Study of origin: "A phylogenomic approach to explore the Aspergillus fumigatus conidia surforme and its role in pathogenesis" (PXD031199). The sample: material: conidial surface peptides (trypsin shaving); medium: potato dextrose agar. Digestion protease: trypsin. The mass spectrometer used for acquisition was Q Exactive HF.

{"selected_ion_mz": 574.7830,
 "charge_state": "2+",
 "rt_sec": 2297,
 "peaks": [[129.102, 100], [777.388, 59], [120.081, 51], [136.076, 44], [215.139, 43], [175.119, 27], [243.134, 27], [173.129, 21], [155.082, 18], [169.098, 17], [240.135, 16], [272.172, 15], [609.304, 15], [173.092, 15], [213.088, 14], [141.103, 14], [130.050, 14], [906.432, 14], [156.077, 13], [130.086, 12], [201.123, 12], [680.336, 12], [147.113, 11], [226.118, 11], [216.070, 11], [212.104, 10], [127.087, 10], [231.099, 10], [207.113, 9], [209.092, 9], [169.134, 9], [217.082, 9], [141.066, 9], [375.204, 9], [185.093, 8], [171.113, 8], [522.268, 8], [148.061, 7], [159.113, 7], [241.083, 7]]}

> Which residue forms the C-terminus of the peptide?
R (arginine).

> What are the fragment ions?
y1 +R = 175.119, y3 +AE = 375.204, y4 +F = 522.268, y5 +S = 609.304, y6 +A = 680.336, y7 +P = 777.388, y8 +E = 906.432, b2 +IE = 243.134, a2 = 215.139, imm(F) = 120.081

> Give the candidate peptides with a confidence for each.
IEEPASFAER (almost certain)